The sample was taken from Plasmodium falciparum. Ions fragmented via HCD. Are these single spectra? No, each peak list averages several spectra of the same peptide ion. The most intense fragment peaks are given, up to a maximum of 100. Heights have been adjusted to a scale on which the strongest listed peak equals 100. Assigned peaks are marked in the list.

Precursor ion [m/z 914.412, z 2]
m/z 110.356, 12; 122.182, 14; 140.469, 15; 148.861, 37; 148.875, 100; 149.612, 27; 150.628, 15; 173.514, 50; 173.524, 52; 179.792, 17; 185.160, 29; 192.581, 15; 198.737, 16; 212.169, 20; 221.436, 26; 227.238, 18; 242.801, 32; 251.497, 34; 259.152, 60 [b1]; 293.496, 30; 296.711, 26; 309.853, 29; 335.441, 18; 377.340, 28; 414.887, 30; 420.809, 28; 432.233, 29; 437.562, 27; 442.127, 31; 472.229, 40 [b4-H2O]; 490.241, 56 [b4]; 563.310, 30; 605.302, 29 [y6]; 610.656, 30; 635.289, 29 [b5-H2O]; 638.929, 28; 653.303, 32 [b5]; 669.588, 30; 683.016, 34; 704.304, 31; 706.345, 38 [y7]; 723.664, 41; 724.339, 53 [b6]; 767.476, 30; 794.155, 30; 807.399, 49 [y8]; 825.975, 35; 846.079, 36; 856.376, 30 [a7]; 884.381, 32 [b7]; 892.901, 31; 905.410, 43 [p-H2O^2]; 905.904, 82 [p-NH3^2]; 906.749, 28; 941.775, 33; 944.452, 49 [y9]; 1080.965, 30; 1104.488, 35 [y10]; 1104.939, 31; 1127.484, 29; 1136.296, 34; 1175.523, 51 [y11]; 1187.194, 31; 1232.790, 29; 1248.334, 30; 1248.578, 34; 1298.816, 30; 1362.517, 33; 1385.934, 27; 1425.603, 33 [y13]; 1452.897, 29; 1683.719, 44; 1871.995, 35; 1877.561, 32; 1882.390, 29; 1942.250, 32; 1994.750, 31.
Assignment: (+144.10)-NSGSYAC(+57.02)HTTNSATGR (0.99)
Elemental formula: C69[13C]3H114N25[15N]O28S | Share of listed intensity explained: 29% | Bond coverage: 9 of 15 | Residues whose order the peaks leave open: S2-G3, N11-R16